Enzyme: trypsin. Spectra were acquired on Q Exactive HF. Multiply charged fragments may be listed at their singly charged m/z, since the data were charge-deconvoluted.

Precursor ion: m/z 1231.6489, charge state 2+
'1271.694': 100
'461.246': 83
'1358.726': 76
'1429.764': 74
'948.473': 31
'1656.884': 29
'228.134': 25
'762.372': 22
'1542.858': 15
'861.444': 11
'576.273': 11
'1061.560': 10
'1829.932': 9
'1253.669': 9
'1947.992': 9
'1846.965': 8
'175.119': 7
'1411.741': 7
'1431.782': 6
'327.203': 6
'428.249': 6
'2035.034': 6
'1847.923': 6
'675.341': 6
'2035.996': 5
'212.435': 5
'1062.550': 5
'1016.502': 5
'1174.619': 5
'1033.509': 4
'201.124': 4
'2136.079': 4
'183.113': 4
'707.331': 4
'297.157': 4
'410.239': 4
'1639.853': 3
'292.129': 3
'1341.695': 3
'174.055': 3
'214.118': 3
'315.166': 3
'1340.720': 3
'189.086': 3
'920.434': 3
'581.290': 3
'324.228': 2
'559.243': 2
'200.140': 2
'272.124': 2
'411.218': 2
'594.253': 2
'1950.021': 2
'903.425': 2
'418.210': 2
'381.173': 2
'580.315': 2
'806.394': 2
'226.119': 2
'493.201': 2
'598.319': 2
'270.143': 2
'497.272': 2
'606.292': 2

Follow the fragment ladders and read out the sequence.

With m/z 1231.6489 and charge 2+, the precursor has a neutral mass of 2461.283 Da.

In the y series, reading runs from the C-terminus and begins at water plus a proton (19.018):
y1 175.119: +156.101 = R
y 461.246: +286.127 = residues left unassigned
y 576.273: +115.027 = D
y 675.341: +99.068 = V
y 762.372: +87.031 = S
y 861.444: +99.072 = V
y 948.473: +87.029 = S
y 1061.560: +113.087 = L/I
y 1271.694: +210.134 = a gap that may be L/I + P (this step gives no order)
y 1358.726: +87.032 = S
y 1429.764: +71.038 = A
y 1542.858: +113.094 = L/I
y 1656.884: +114.026 = N
y 1846.965: +190.081 = W(+3.99)
y 2035.034: +188.069 = a gap that may be G + M, or S + T (this step gives no order)
y 2136.079: +101.045 = T
From the final y ion to the whole peptide (MH+): 326.21 = residues left unassigned

b ladder as read from the N-terminus, with a proton (1.007) as the base:
b2 228.134: +227.127 = a gap that may be A + R, or L/I + N, or Q + V (this step gives no order)
b3 327.203: +99.069 = V
b4 428.249: +101.046 = T
b 806.394: +378.145 = residues left unassigned
b 920.434: +114.040 = N

Reading, N- to C-terminus: <gap 227.127>VT<gap 188.069>W(+3.99)NLAS<gap 210.134>LSVSVD<gap 286.127>R (unresolved stretches are given as masses). Mass does not tell L from I, so L stands for either.

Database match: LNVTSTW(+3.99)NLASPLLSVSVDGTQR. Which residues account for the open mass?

The gap of 227.127 is LN, calculated 227.127.
The gap of 188.069 is ST, calculated 188.080.
The gap of 210.134 is PL, calculated 210.137.
The gap of 286.127 is GTQ, calculated 286.128.
The peptide's calculated mass is 2461.281 Da.

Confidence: 90%
Fragment assignments: y1 at 175.12, internal-VT-H2O at 183.11, internal-TS at 189.09, a2 at 200.14, internal-VT at 201.12, internal-NV at 214.12, b2 at 228.13, internal-VDG at 272.12, internal-TW(+3.99) at 292.13, internal-NVT-H2O at 297.16, internal-NVT at 315.17, internal-PLL at 324.23, b3 at 327.20, b4-H2O at 410.24, b4-NH3 at 411.22, internal-W(+3.99)NL at 418.21, b4 at 428.25, y4 at 461.25, internal-STW(+3.99)N at 493.20, b5-H2O at 497.27, y5-NH3 at 559.24, y5 at 576.27, b6-H2O at 598.32, y6 at 675.34, y7 at 762.37, b7 at 806.39, y8 at 861.44, b8-NH3 at 903.43, b8 at 920.43, y9 at 948.47, b9-NH3 at 1016.50, y10 at 1061.56, y12-H2O at 1253.67, y12 at 1271.69, y13-H2O at 1340.72, y13-NH3 at 1341.70, y13 at 1358.73, y14-H2O at 1411.74, y14 at 1429.76, y15 at 1542.86, y16-NH3 at 1639.85, y16 at 1656.88, y17-NH3 at 1829.93, y17 at 1846.97, y18 at 1947.99, y19 at 2035.03, y20 at 2136.08